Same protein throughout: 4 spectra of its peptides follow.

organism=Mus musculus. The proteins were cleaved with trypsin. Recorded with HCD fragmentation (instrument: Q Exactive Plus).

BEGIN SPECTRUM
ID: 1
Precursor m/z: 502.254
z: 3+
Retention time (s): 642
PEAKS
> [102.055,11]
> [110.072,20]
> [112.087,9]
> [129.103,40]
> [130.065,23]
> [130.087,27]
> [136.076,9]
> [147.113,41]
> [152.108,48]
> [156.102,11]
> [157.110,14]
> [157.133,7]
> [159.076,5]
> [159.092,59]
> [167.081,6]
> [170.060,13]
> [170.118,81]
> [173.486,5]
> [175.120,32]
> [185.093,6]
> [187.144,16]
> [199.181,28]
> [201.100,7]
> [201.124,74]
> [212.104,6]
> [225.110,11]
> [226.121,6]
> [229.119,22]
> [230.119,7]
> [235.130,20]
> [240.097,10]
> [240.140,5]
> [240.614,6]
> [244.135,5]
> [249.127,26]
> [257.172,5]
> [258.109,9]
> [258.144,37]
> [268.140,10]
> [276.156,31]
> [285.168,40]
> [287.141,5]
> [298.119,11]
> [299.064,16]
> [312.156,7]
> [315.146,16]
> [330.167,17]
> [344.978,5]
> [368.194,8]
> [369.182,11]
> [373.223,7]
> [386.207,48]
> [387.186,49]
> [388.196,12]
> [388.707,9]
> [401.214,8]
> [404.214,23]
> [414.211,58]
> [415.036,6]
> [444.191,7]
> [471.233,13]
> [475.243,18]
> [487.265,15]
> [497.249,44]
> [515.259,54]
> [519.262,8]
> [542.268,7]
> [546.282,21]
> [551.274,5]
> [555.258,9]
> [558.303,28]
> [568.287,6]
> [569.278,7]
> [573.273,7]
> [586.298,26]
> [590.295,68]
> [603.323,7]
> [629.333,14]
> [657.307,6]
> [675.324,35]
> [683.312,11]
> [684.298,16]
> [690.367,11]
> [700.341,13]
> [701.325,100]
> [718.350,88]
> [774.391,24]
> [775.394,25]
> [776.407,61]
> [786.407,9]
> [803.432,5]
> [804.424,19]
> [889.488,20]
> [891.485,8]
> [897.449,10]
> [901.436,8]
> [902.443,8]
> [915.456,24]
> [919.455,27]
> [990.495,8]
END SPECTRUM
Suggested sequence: RQETADK[+86.0368]WQEK
How sure: very likely, 90%
Could also be: nothing close
Interpreted peaks:
mz,ion
102.055,immonium E
112.087,immonium R-NH3
129.103,y1-H2O+
130.087,y1-NH3+
147.113,y1+
159.092,immonium W
240.097,QE-H2O internal
249.127,b4-H2O++
257.172,a2+
258.109,QE internal
258.144,y2-H2O+
268.140,b2-NH3+
276.156,y2+
285.168,b2+
287.141,y4-NH3++
315.146,WQ internal
330.167,DK[+86.0368] internal
386.207,y3-H2O+
387.186,y3-NH3+
404.214,y3+
414.211,b3+
444.191,WQE internal
487.265,a4+
497.249,b4-H2O+
515.259,b4+
542.268,b8-H2O++
546.282,y8++
551.274,b8++
558.303,a5+
568.287,b5-H2O+
569.278,b5-NH3+
573.273,y4-NH3+
586.298,b5+
590.295,y4+
683.312,b6-H2O+
684.298,b6-NH3+
701.325,b6+
786.407,y5-H2O+
804.424,y5+
897.449,b7-H2O+
901.436,y6-H2O+
902.443,y6-H2O+ isotope
915.456,b7+
919.455,y6+
990.495,y7+

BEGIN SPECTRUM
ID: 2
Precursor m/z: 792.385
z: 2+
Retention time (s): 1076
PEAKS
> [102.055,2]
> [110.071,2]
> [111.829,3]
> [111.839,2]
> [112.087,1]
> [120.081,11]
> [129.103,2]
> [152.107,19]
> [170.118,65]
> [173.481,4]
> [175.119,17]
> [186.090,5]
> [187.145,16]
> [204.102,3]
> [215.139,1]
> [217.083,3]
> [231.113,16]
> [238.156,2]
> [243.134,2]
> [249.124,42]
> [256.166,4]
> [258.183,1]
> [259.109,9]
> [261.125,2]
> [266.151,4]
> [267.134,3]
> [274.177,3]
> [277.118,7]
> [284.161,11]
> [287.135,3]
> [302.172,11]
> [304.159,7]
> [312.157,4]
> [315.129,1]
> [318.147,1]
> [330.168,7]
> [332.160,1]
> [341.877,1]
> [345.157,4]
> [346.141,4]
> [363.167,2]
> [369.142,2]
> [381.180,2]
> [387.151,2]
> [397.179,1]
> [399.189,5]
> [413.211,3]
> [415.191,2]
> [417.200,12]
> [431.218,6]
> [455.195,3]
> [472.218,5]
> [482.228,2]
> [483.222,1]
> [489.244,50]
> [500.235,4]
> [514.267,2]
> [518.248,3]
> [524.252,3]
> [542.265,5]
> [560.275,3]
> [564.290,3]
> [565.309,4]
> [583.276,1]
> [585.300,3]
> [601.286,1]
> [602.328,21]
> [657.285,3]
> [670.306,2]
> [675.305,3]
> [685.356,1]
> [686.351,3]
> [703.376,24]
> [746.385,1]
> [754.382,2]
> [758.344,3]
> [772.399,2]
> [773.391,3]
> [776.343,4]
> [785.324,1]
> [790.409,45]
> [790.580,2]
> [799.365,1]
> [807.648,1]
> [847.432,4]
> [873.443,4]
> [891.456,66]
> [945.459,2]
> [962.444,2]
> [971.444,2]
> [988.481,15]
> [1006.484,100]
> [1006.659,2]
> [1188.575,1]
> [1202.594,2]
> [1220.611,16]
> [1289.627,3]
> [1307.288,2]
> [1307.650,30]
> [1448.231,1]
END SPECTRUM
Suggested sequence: EFSK[+86.0368]DTSTIGQER
How sure: very likely, 90%
Could also be: nothing close
Interpreted peaks:
mz,ion
102.055,a1+
112.087,immonium R-NH3
120.081,immonium F
175.119,y1+
186.090,GQ internal
187.145,TI-CO internal
215.139,TI internal
217.083,DT internal
249.124,a2+
259.109,b2-H2O+
274.177,SK[+86.0368]-CO internal
277.118,b2+
284.161,SK[+86.0368]-H2O internal
287.135,y2-NH3+
302.172,SK[+86.0368] internal
315.129,GQE internal
330.168,K[+86.0368]D internal
346.141,b3-H2O+
399.189,SK[+86.0368]D-H2O internal
415.191,y3-NH3+
417.200,SK[+86.0368]D internal
431.218,K[+86.0368]DT internal
472.218,y4-NH3+
489.244,y4+
518.248,SK[+86.0368]DT internal
560.275,b4-H2O+
585.300,y5-NH3+
602.328,y5+
675.305,b5-H2O+
686.351,y6-NH3+
703.376,y6+
772.399,y7-H2O+
776.343,b6-H2O+
790.409,y7+
873.443,y8-H2O+
891.456,y8+
988.481,y9-H2O+
1006.484,y9+
1220.611,y10+
1289.627,y11-H2O+
1307.650,y11+

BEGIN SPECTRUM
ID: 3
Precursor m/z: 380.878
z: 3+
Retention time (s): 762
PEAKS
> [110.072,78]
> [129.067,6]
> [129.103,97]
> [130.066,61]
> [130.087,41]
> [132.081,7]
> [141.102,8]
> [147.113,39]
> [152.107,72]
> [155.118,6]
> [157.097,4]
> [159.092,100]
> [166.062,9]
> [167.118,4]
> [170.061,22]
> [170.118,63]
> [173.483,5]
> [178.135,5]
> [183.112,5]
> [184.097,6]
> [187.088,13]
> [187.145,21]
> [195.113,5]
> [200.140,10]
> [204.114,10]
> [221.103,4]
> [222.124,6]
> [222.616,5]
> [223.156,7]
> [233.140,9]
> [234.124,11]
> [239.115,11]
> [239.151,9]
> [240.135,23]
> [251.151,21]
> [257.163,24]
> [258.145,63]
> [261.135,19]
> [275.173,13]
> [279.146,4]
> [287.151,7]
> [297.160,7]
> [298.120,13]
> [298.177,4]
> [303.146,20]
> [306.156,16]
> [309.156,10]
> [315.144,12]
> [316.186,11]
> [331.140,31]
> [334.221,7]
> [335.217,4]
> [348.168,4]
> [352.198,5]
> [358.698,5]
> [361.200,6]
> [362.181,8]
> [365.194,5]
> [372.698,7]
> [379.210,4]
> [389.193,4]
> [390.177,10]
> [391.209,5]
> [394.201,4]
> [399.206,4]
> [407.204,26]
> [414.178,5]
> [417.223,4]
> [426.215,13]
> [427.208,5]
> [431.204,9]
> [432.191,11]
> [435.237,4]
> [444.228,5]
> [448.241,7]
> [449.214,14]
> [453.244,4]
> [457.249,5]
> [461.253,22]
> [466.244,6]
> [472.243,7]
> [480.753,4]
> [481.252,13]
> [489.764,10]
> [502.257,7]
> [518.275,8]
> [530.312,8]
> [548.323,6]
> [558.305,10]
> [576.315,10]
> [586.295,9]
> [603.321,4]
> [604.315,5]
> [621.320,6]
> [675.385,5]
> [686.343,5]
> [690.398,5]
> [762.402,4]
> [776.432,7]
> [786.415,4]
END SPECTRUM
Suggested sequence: NLHTK[+86.0368]WQK
How sure: very likely, 90%
Could also be: nothing close
Interpreted peaks:
mz,ion
110.072,immonium H
129.103,y1-H2O+
130.087,y1-NH3+
147.113,y1+
159.092,immonium W
200.140,a2+
222.616,y3-NH3++
257.163,y2-H2O+
258.145,y2-NH3+
275.173,y2+
348.168,b3-NH3+
352.198,LHT internal
365.194,b3+
435.237,HTK[+86.0368]-H2O internal
444.228,y3-NH3+
448.241,y6-H2O++
449.214,b4-NH3+
453.244,HTK[+86.0368] internal
457.249,y6++
461.253,y3+
466.244,b4+
675.385,y4+
776.432,y5+

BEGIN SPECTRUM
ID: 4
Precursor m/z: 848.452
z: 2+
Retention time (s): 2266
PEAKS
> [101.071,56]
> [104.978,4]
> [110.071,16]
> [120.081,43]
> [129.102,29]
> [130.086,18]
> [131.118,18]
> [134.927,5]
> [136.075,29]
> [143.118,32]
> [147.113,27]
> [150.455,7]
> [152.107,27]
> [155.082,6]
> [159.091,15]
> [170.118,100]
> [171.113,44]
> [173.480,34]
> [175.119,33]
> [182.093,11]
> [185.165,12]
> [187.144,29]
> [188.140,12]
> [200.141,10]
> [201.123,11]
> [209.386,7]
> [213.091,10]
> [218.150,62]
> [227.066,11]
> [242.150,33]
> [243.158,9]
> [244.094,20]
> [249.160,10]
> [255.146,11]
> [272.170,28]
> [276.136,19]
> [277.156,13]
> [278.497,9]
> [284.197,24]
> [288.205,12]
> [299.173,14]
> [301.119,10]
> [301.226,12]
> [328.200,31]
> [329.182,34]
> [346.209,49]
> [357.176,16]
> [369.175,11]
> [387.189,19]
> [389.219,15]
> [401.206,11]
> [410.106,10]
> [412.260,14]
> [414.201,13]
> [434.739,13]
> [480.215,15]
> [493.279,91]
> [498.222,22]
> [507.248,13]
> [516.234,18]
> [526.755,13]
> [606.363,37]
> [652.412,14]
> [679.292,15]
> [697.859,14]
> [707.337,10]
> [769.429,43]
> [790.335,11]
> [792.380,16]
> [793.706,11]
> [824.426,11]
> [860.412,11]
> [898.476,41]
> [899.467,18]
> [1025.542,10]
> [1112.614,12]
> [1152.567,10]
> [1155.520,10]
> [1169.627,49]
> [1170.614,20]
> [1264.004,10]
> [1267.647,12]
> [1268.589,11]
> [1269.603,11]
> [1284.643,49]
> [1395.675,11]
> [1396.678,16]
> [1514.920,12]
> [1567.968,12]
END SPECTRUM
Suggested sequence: LGLQDGK[+86.0368]EYLFQAK
How sure: very likely, 90%
Could also be: nothing close
Interpreted peaks:
mz,ion
101.071,immonium Q
120.081,immonium F
129.102,y1-H2O+
130.086,y1-NH3+
136.075,immonium Y
143.118,a2+
147.113,y1+
171.113,b2+
200.141,y2-H2O+
201.123,y2-NH3+
218.150,y2+
284.197,b3+
299.173,GLQ internal
328.200,y3-H2O+
329.182,y3-NH3+
346.209,y3+
357.176,LQD internal
387.189,DGK[+86.0368] internal
389.219,LFQ internal
401.206,GK[+86.0368]E internal
412.260,b4+
414.201,GLQD internal
493.279,y4+
507.248,K[+86.0368]EY internal
516.234,DGK[+86.0368]E internal
606.363,y5+
697.859,y11-H2O++
769.429,y6+
898.476,y7+
1112.614,y8+
1169.627,y9+
1284.643,y10+
1395.675,y11-NH3+
1396.678,y11-NH3+ isotope

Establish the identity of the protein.
Spectrin beta chain (Sptbn2, Q68FG2).